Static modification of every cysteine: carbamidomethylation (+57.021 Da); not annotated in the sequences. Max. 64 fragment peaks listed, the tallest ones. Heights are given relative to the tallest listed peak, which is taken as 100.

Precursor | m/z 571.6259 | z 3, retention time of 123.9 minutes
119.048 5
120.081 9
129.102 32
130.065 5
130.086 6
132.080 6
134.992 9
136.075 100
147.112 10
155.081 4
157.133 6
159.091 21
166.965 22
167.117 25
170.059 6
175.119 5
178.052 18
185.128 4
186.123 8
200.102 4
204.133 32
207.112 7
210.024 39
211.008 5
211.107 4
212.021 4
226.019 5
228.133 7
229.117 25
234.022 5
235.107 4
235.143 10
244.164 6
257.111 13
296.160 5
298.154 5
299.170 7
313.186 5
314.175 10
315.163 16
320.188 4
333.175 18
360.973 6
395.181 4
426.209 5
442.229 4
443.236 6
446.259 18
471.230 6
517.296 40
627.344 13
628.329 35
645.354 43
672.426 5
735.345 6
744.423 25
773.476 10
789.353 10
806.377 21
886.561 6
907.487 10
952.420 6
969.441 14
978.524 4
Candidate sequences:
* WKQYEAYVQALEGK (99%)
Mods: none; Formula: C80H117N19O23; Theoretical neutral mass: 1711.8570 Da; Matched intensity: 68%; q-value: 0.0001; Precursor neutral mass: 1711.856 Da
Interpreted peaks: 129.102: y1-H2O | 130.086: y1-NH3 | 136.075: Y immonium | 147.112: y1 | 157.133: int. AL-CO | 159.091: W immonium | 185.128: int. AL | 186.123: y2-H2O | 200.102: int. QA | 204.133: y2 | 207.112: int. AY-CO | 228.133: int. VQ | 235.107: int. AY | 298.154: b2-NH3 | 299.170: int. VQA | 313.186: int. QAL | 314.175: y6-H2O++ | 315.163: y3-H2O | 333.175: y3 | 395.181: b6-NH3++ | 426.209: b3-NH3 | 442.229: int. QALE | 443.236: b3 | 446.259: y4 | 517.296: y5 | 627.344: y6-H2O | 628.329: y6-NH3 | 645.354: y6 | 735.345: b5 | 744.423: y7 | 789.353: b6-NH3 | 806.377: b6 | 907.487: y8 | 952.420: b7-NH3 | 969.441: b7 | 978.524: y9

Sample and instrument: The study's record names Homo sapiens and Mus musculus. Enzymatic digestion was performed using trypsin. MS/MS acquired on Q Exactive.